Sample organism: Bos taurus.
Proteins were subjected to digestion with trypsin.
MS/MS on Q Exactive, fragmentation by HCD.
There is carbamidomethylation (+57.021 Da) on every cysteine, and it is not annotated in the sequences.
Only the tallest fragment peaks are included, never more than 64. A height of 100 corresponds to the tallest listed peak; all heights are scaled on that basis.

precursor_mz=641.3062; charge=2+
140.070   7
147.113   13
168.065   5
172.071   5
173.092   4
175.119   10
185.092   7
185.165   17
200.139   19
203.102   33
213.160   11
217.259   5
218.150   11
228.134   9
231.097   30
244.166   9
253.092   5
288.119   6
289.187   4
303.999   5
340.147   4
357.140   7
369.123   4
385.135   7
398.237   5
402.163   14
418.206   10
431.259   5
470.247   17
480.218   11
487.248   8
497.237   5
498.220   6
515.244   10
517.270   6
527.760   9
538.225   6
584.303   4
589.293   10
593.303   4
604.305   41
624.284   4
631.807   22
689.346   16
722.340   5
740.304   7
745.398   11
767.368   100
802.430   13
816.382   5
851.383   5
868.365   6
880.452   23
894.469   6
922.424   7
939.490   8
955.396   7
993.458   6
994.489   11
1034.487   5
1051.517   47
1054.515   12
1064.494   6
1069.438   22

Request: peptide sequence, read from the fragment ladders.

Precursor neutral mass is 1280.598 Da (m/z 641.3062, charge state 2+).

Take water plus a proton (19.018) as the start and read the y series from the C-terminus:
y1 175.119: +156.101 = R
y3 418.206: +243.087 = a gap, perhaps D + Q, or E + N, or G + W
y4 517.270: +99.064 = V
y5 604.305: +87.035 = S
y6 767.368: +163.063 = Y
y7 880.452: +113.084 = L/I
y8 994.489: +114.037 = N
y9 1051.517: +57.028 = G
Last y ion to MH+: 230.09 = a gap, perhaps E + T

In the b series, reading runs from the N-terminus and begins at a proton (1.007):
b2 231.097: +230.090 = a gap, perhaps E + T, or M + V
b3 288.119: +57.022 = G
b4 402.163: +114.044 = N
b5 515.244: +113.081 = L/I

The steps fix {230.090}GNLYSV{243.087}R, where a mass stands for residues that they leave open. Read L as L or I.

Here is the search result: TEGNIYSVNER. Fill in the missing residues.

TE weighs 230.090, for the gap of 230.090.
NE weighs 243.086, for the gap of 243.087.
The whole peptide comes to 1280.600 Da, against 1280.598 measured.

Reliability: confident
Interpreted peaks: 172.071 is int. GN, 175.119 is y1, 203.102 is a2, 231.097 is b2, 288.119 is b3, 385.135 is b4-NH3, 402.163 is b4, 418.206 is y3, 487.248 is a5, 497.237 is b5-H2O, 498.220 is b5-NH3, 515.244 is b5, 517.270 is y4, 604.305 is y5, 767.368 is y6, 880.452 is y7, 994.489 is y8, 1034.487 is y9-NH3, 1051.517 is y9
Looks chimeric with: NLDHIEEAAAAK, charge 2, m/z 641.32; its peaks: 147.113 is y1, 218.150 is y2, 228.134 is b2, 289.187 is y3, 431.259 is y5, 480.218 is b4, 593.303 is b5, 689.346 is y7, 802.430 is y8, 851.383 is b7, 922.424 is b8, 939.490 is y9, 993.458 is b9, 1054.515 is y10, 1064.494 is b10